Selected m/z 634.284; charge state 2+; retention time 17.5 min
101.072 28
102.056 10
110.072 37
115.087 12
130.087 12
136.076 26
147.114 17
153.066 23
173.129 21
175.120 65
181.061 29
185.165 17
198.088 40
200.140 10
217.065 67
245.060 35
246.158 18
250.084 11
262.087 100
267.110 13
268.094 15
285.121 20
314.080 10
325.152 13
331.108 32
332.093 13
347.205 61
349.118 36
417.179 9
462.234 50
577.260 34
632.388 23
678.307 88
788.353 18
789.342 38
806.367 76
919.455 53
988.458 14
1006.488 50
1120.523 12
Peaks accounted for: immonium Q 101.072; y1 175.120; b2-CH4SO 198.088; b2-NH3 245.060; y2 246.158; b2 262.087; b3-CH4SO 285.121; b3-H2O 331.108; b3-NH3 332.093; y3 347.205; b3 349.118; y4 462.234; y5 577.260; y6 678.307; y7-H2O 788.353; y7-NH3 789.342; y7 806.367; y8 919.455; y9 1006.488; y10 1120.523
Assignment: M[+15.9949]NSLQTDDTAR
Match probability: 99%
Molecular formula: C48H82N16O22S
Calculated monoisotopic mass: 1266.5510 Da
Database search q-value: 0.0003
Stretches of unproven order: none

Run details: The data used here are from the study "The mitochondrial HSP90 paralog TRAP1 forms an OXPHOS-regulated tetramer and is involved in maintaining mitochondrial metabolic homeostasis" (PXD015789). Species: Homo sapiens. Recorded for this sample: strain: HEK293T; material: mitochondrial lysate pull-down; treatment: bait: TRAP1 wild type. Proteolytic enzyme: trypsin. These are HCD spectra acquired on Q Exactive.